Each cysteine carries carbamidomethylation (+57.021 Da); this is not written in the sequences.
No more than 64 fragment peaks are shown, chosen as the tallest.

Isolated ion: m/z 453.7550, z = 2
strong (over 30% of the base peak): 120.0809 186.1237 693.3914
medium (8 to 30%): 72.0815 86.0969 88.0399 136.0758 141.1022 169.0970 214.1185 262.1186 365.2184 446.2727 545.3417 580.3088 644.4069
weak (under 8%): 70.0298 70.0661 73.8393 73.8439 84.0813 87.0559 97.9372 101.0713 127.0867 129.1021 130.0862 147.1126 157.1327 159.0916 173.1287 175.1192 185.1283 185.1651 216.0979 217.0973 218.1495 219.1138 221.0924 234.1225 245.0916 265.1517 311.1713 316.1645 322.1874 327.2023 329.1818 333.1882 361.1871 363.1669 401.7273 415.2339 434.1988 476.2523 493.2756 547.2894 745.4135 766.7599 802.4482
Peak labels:
147.11 → y1 +K
218.15 → y2 +A
365.22 → y3 +F
493.28 → y4 +Q
580.31 → y5 +S
693.39 → y6 +L
214.12 → b2 +NV
327.20 → b3 +L
129.10 → y1-18
130.09 → y1-17
476.25 → y4-17
87.06 → a1
186.12 → a2
216.10 → internal SQ
219.11 → internal FA
311.17 → internal LSQ-18
329.18 → internal LSQ
363.17 → internal SQF
72.08 → immonium V
84.08 → immonium K-17
86.10 → immonium L/I
101.07 → immonium Q
120.08 → immonium F
Best match: NVLSQFAK, probability 99%
Error: -1.8 ppm | Bonds covered: 6 of 7 | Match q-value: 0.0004 | Protein match: protein disulfide-isomerase (NEMVEDRAFT_v1g239368, A7RMG9) | Stretches of unproven order: N1-V2

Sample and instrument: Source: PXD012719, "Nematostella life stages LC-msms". In terms of species, the sample is from Nematostella vectensis. Digestion: trypsin. Fragmentation by HCD; spectra measured on Q Exactive.